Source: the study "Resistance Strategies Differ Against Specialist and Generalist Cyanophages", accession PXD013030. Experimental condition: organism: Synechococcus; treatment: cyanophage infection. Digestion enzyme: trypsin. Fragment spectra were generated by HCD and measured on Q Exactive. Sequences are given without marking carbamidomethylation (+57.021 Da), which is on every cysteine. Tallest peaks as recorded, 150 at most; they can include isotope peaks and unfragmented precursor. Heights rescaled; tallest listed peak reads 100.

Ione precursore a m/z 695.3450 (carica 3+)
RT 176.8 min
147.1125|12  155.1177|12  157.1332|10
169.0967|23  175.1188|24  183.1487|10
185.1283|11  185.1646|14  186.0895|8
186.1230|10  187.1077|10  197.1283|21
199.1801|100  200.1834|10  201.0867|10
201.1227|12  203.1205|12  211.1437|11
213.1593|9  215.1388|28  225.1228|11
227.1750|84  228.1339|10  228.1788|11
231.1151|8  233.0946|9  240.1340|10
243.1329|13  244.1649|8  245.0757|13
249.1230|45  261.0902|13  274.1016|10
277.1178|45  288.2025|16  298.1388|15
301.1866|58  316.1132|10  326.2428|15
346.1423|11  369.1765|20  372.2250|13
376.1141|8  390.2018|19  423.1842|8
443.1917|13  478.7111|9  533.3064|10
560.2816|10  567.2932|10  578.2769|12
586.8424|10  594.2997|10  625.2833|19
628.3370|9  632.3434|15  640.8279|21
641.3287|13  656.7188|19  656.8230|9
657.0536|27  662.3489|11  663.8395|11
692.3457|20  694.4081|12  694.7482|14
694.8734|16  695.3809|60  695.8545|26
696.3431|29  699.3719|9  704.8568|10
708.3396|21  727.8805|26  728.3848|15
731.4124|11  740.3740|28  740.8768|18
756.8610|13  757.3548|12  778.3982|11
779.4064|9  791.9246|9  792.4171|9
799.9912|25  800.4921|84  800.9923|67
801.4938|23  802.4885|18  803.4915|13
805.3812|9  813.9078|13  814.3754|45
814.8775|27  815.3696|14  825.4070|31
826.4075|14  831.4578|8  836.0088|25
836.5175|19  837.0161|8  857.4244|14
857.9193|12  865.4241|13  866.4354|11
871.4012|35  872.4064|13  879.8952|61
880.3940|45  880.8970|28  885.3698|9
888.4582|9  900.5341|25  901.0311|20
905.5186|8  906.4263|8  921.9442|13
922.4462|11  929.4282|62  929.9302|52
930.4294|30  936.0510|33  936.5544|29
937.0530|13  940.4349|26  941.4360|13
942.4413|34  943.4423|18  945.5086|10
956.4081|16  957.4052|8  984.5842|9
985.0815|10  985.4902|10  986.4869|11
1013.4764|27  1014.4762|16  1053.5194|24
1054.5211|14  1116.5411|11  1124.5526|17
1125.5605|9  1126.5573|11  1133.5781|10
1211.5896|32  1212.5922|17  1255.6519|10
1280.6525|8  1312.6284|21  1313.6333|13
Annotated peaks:
mz,ion
147.1125,y1
199.1801,a2
200.1834,a2+i
227.1750,b2
228.1788,b2+i
316.1132,int DEA
326.2428,b3
346.1423,int VMD
376.1141,int MDE
533.3064,y4
656.8230,y11^2
662.3489,y5
692.3457,y12^2
756.8610,y13^2
814.3754,y14^2
814.8775,y14^2+i
825.4070,y6
826.4075,y6+i
879.8952,y15^2
880.3940,y15^2+i
880.8970,y15^2+2i
929.4282,y16^2
929.9302,y16^2+i
930.4294,y16^2+2i
940.4349,y7
941.4360,y7+i
1053.5194,y8
1054.5211,y8+i
1124.5526,y9
1125.5605,y9+i
1126.5573,y9+2i
1211.5896,y10
1212.5922,y10+i
1312.6284,y11
1313.6333,y11+i
Candidates:
  LLVMDEATSALDYETERK (0.99)
Calculated mass: 2083.0143 Da
Intensity explained: 32%
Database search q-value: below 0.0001
Neutral mass: 2083.013 Da
Residues the ladder does not order: T15-R17